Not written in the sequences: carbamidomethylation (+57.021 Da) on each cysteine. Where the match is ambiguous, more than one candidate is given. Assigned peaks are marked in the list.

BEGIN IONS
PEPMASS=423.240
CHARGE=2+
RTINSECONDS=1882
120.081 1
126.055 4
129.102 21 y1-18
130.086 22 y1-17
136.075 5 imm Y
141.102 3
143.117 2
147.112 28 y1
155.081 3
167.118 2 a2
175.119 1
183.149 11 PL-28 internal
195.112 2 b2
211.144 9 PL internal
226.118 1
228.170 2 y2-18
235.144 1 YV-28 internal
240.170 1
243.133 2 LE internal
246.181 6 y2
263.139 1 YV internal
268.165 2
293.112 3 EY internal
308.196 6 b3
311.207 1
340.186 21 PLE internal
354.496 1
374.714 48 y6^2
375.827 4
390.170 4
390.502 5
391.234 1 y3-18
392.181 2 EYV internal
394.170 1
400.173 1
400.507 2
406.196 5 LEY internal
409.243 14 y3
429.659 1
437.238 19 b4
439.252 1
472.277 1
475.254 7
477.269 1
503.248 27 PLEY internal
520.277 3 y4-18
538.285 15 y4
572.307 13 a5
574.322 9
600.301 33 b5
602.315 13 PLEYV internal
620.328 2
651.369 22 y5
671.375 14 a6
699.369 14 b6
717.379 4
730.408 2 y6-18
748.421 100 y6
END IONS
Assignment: PPLEYVK
Estimated probability: 0.99
Chemical formula: C41H64N8O11; Explained intensity: 88%

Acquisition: The sample was prepared from Homo sapiens. Peptides were generated by digestion with trypsin. The method of fragmentation was HCD.